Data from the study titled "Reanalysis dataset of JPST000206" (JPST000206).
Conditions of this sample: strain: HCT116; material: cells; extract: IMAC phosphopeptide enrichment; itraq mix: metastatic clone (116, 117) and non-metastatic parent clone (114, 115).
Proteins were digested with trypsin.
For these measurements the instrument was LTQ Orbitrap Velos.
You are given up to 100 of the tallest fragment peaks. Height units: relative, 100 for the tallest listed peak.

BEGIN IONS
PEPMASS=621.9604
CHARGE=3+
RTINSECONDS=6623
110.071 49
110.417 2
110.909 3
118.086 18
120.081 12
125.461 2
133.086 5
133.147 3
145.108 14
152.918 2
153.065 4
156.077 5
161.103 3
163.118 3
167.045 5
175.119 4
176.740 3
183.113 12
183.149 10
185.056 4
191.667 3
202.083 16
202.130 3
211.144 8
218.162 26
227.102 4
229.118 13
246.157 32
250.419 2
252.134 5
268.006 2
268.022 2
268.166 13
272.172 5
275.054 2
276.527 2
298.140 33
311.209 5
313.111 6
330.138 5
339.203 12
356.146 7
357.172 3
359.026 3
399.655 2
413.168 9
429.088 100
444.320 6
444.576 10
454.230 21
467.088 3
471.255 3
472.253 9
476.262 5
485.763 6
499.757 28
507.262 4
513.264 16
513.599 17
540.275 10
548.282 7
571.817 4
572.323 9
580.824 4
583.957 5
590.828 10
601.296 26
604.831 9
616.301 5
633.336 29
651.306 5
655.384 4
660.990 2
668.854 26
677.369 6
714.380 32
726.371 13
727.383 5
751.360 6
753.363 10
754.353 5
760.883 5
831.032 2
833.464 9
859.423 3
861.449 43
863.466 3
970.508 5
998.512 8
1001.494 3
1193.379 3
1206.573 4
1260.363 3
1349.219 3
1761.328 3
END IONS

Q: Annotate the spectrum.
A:
mz,ion
118.086,y1
246.157,b1
472.253,b3
601.296,b4
714.380,b5
861.449,b6
998.512,b7
499.757,b7++
548.282,b8++
604.831,b9++
633.336,b10++
668.854,b11++
726.371,b12++
229.118,y2-NH3
760.883,b13-H3PO4++
218.162,a1
833.464,a6
970.508,a7
183.149,int. PL-CO
211.144,int. PL
227.102,int. PE
268.166,int. PLG
339.203,int. PLGA
356.146,int. PEE
357.172,int. LGAD
454.230,int. PLGAD
616.301,int. PEELF
753.363,int. PEELFH
110.071,immonium H
120.081,immonium F
145.108,intact tag

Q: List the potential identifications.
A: (itraq4)-TPEELFHPLGADS(ph)QV, confident

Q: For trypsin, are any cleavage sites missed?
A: The peptide contains none.